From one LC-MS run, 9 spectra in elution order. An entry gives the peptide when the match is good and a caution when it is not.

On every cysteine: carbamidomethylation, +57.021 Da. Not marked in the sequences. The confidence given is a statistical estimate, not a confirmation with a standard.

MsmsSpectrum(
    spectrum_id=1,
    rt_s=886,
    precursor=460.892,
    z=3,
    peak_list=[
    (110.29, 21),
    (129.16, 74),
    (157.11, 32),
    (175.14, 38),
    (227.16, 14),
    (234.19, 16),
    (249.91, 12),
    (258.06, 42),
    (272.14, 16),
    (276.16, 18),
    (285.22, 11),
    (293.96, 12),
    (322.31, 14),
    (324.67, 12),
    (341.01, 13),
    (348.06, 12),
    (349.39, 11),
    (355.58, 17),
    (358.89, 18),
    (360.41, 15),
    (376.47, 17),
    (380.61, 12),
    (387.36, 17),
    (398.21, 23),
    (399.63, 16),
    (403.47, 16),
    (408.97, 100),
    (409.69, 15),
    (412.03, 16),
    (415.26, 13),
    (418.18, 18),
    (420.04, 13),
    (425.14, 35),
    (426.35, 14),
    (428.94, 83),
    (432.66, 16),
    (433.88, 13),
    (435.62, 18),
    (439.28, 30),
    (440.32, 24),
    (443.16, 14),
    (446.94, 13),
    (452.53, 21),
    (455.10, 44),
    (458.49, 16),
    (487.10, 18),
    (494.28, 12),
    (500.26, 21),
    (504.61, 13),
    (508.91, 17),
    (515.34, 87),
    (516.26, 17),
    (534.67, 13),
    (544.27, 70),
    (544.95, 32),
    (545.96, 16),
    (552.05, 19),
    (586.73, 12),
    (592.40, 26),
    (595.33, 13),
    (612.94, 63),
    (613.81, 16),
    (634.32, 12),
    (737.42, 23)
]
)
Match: [+43.0058]-LHDRETAPQDR 0.90
Modified residues: carbamylation on the N-terminus
Ion assignments:
y1 175.14
y3 418.18
y4 515.34
y5^2 293.96
y9^2 544.27
y10^2 612.94
b1 157.11
b6^2 398.21
y2-H2O 272.14
b2-H2O 276.16
a1 129.16
y7^2 or y10^3 408.97
parent-H2O^3 455.10
y4 13C 516.26

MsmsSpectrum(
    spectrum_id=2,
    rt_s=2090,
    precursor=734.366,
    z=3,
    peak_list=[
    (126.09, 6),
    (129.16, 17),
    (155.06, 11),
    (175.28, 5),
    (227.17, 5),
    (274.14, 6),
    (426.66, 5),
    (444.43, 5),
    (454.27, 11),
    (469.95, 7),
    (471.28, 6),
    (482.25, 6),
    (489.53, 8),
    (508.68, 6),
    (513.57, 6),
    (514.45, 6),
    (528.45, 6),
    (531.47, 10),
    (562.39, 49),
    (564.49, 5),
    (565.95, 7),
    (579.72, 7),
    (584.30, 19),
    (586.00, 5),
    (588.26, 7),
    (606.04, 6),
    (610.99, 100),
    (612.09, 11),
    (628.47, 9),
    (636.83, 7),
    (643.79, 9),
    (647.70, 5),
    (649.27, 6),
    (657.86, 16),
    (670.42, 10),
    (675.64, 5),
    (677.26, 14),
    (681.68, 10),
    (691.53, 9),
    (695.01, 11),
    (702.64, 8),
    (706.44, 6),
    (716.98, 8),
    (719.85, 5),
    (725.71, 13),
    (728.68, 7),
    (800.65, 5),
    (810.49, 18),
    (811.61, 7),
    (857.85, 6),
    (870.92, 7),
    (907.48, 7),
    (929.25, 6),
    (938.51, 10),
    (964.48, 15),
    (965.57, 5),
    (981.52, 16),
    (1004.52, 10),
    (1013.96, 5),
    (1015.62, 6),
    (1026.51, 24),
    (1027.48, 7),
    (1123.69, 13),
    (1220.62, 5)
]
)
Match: [+43.0058]-KPKGDGPEEPPPETDLPAQR 0.20; K[+43.0058]PKGDGPEEPPPETDLPAQR 0.10; KPK[+43.0058]GDGPEEPPPETDLPAQR 0.10
The fragments leave the site open.
Ion assignments for the first candidate:
y1 175.28
y4 471.28
y5 584.30
y9 1026.51
y10 1123.69
y10^2 562.39
y11 1220.62
y11^2 610.99
y19^2 1015.62
b4 454.27
b9 981.52
b11^2 588.26
b12^2 636.83
b19^2 1013.96
b7-NH3 706.44
b9-NH3 964.48
b9-NH3 13C 965.57
y9 13C 1027.48

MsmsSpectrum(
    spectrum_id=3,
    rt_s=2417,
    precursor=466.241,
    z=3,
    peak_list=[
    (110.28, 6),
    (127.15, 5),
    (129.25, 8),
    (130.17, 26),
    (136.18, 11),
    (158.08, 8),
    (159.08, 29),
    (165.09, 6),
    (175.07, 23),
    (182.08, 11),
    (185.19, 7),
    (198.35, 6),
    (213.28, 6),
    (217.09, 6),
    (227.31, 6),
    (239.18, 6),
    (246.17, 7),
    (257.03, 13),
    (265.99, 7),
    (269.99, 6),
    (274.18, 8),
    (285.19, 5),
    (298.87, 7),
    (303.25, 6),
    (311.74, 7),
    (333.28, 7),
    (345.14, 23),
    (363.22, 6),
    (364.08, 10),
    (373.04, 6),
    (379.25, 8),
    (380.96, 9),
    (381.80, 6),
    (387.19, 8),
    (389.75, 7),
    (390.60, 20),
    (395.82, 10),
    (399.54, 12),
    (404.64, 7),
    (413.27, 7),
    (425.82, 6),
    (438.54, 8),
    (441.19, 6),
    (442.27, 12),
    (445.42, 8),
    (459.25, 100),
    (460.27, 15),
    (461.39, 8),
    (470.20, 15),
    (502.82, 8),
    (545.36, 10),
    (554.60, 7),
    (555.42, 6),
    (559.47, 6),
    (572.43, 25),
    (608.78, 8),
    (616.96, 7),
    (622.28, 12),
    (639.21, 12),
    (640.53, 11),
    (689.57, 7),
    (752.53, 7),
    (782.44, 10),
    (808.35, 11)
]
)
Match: SK[+43.0058]HQDWLNAVR 0.50; [+43.0058]-SKHQDWLNAVR 0.40
The fragments leave the site open.
Ion assignments for the first candidate:
y1 175.07
y2 274.18
y3 345.14
y4 459.25
y5 572.43
b2^2 130.17
b5 639.21
b6^2 413.27
b7^2 470.20
y1-NH3 158.08
y2-NH3 257.03
y4-H2O 441.19
y4-NH3 442.27
immonium W 159.08
y4 13C 460.27

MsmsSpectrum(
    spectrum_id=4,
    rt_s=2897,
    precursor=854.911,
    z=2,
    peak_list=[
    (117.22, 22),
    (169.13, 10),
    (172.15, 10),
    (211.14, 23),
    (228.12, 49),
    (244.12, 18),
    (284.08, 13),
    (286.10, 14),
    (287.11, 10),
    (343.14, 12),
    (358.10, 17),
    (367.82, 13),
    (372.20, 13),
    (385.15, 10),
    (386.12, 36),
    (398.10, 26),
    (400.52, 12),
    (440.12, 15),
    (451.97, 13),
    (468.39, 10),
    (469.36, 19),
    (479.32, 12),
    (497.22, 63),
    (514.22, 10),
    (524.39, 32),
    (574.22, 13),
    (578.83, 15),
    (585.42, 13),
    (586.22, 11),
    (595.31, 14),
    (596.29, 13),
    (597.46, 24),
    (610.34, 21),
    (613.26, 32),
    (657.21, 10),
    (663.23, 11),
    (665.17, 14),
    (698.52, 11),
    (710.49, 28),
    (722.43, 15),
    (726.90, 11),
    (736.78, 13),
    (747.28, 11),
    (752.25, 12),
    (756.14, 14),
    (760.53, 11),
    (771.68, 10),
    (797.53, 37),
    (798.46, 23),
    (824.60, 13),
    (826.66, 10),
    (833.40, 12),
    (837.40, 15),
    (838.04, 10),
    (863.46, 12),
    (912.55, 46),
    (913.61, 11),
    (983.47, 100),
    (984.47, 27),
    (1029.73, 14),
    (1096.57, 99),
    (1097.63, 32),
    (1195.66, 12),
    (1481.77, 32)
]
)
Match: VQN[+0.9840]GNVIADSGESYVR 0.99
Modified residues: deamidation on N3
Ion assignments:
y4 524.39
y6 710.49
y9 983.47
y10 1096.57
y11 1195.66
y14 1481.77
b2 228.12
b3 343.14
b4 400.52
b5 514.22
b6 613.26
b2-NH3 211.14
b5-NH3 497.22
b6-H2O 595.31
a4 372.20
a6 585.42
a7 698.52
y7 or b8 797.53
y8 or b9 912.55
y9 13C 984.47
y10 13C 1097.63

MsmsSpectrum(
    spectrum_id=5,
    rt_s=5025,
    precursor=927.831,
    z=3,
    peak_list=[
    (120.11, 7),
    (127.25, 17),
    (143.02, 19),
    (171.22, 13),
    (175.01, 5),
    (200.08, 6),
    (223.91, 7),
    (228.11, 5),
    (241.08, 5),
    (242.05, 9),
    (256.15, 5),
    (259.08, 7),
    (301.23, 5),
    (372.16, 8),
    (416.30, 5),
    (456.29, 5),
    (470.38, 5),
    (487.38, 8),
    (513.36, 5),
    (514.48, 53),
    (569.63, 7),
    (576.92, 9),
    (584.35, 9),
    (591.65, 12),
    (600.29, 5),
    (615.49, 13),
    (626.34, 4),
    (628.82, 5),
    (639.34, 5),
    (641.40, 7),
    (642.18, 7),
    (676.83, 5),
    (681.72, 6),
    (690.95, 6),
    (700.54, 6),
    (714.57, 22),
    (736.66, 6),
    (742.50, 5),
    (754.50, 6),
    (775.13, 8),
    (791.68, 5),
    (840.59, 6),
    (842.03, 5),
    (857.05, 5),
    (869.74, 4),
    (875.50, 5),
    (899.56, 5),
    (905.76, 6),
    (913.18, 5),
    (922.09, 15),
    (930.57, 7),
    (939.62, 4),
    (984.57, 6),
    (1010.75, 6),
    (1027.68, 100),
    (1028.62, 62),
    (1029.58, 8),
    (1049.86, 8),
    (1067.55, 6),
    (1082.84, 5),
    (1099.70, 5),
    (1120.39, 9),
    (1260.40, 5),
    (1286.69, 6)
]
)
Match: GIAQGDVILDVAGTSVSK[+43.0058]PSEVQAQIR 0.85
Modified residues: carbamylation on K18
Ion assignments:
y3 416.30
y4 487.38
y5 615.49
y6 714.57
y8 930.57
y9 1027.68
y9^2 514.48
b2 171.22
b3 242.05
b7 641.40
b8 754.50
b12^2 576.92
y4-NH3 470.38
parent-H2O^3 922.09
y9 13C 1028.62

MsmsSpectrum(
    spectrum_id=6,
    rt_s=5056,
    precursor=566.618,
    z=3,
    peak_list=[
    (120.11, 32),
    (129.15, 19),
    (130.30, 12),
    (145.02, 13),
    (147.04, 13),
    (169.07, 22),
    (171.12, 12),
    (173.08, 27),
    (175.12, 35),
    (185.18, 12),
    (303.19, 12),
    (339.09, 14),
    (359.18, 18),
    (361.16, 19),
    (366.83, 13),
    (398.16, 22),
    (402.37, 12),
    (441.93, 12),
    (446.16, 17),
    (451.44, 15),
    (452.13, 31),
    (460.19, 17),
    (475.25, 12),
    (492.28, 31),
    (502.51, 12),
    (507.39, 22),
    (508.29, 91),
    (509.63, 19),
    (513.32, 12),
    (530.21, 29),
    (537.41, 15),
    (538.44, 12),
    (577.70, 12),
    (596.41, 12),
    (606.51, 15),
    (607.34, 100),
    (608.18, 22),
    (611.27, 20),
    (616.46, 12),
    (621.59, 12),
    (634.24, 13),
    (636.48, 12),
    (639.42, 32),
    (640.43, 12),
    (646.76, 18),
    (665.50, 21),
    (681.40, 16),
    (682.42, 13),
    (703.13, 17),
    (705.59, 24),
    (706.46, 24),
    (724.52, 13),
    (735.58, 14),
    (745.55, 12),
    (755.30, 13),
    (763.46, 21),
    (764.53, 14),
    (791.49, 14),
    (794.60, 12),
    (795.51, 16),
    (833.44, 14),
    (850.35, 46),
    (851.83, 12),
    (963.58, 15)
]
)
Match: [+43.0058]-EYRFPNLQVFADR 0.90
Modified residues: carbamylation on the N-terminus
Ion assignments:
y1 175.12
y3 361.16
y4 508.29
y5 607.34
y9^2 530.21
y12^2 763.46
b1 173.08
b3 492.28
b4 639.42
b6 850.35
b7 963.58
b3-NH3 475.25
b8-H2O^2 537.41
a4 611.27
immonium F 120.11
y5 13C 608.18
b4 13C 640.43

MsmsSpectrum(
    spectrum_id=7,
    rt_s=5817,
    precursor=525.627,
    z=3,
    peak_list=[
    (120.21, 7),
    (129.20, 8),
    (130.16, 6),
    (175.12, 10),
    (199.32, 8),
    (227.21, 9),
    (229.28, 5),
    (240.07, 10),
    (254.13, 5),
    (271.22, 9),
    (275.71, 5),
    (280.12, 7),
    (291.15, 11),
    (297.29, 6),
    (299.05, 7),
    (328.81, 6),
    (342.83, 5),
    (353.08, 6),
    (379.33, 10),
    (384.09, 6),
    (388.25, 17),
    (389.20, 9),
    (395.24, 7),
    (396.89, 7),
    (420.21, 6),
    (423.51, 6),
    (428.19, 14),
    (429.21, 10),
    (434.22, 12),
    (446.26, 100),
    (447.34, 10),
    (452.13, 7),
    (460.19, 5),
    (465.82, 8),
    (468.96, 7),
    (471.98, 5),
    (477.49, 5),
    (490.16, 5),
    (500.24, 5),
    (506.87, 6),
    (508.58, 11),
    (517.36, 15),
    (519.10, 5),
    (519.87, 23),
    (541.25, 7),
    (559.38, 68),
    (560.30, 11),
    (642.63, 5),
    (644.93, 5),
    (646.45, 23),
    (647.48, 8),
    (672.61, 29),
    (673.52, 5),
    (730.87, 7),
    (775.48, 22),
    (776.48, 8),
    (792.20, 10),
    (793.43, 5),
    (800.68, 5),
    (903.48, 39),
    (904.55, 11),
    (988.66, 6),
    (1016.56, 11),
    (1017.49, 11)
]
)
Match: [+43.0058]-VRAFEEQLLGTLR 0.75
Ion assignments:
y1 175.12
y4 446.26
y5 559.38
y6 672.61
y7 800.68
b4 517.36
b5 646.45
b6 775.48
b6^2 388.25
b7 903.48
b8 1016.56
b6-H2O^2 379.33
a2 or y2-NH3 271.22
parent-H2O^3 519.87
immonium F 120.21
y4 13C 447.34
y5 13C 560.30
b5 13C 647.48
y6 13C 673.52
b6 13C 776.48
b7 13C 904.55

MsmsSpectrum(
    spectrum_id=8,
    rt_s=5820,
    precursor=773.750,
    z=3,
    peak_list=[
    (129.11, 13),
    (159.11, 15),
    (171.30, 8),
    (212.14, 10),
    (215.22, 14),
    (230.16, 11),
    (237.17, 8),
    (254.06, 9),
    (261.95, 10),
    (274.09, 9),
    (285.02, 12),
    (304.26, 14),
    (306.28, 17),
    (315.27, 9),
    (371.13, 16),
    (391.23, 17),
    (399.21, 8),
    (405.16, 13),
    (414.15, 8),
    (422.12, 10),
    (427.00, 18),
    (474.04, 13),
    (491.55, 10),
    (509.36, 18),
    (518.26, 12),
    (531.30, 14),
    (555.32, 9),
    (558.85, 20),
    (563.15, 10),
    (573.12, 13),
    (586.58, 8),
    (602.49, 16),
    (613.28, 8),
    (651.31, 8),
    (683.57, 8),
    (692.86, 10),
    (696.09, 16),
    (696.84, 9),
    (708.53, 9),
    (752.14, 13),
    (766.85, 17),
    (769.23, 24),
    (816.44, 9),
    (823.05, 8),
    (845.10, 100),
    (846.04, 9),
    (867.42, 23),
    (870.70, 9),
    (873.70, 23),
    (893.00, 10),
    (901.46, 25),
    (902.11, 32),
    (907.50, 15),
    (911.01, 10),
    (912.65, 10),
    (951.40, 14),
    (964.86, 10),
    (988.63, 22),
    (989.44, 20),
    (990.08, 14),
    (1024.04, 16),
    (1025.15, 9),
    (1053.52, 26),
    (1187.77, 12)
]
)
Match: LTGFVLGTN[+0.9840]DLAKDTWAQLVR 0.90
Modified residues: deamidation on N9
Ion assignments:
y2 274.09
y5 586.58
y7 873.70
y8 988.63
y10 1187.77
y11^2 651.31
y12^2 708.53
y14^2 816.44
y15^2 845.10
y16^2 901.46
y17^2 951.40
y19^2 1053.52
b2 215.22
b5 518.26
b12^2 602.49
b16^2 867.42
b6-H2O 613.28
immonium W 159.11

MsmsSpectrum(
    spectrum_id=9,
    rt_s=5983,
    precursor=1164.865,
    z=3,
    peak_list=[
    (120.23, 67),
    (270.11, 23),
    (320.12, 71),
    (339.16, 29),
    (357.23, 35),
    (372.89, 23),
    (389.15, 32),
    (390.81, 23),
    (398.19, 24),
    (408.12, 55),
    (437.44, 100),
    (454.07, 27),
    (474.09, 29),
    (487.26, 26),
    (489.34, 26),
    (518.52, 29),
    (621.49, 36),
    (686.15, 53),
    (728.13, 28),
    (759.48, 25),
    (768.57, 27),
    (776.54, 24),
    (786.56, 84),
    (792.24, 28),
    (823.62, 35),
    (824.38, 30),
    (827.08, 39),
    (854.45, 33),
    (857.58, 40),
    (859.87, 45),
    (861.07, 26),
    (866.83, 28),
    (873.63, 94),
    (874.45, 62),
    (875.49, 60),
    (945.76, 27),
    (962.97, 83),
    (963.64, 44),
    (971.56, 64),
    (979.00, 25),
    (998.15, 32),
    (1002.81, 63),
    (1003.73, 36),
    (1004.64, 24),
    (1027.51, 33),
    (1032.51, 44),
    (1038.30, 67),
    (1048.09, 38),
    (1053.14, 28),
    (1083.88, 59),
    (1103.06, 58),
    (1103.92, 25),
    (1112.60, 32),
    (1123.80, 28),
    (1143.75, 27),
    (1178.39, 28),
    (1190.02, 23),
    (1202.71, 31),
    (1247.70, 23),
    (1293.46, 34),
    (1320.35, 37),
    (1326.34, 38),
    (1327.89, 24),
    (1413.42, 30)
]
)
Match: DGFIN[+0.9840]GFAPGSGCNYTNFGAGAITVEPECVNVR isolated at M+1 0.70
Ion assignments:
y4 487.26
y6 776.54
y7 873.63
y7^2 437.44
y8 1002.81
y10 1202.71
y15^2 786.56
y16^2 859.87
b3 320.12
b8 823.62
b10^2 489.34
y6-NH3 759.48
immonium F 120.23
y7 13C 874.45
y8 13C 1003.73

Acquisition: The material is from Methylorubrum extorquens PA1. Recorded for this sample: strain: PA1; material: bacterial cells. Digestion of the proteins employed trypsin. MS2 spectra: HCD, acquired on Orbitrap Fusion. Expect fragment mass errors of up to 0.5 m/z.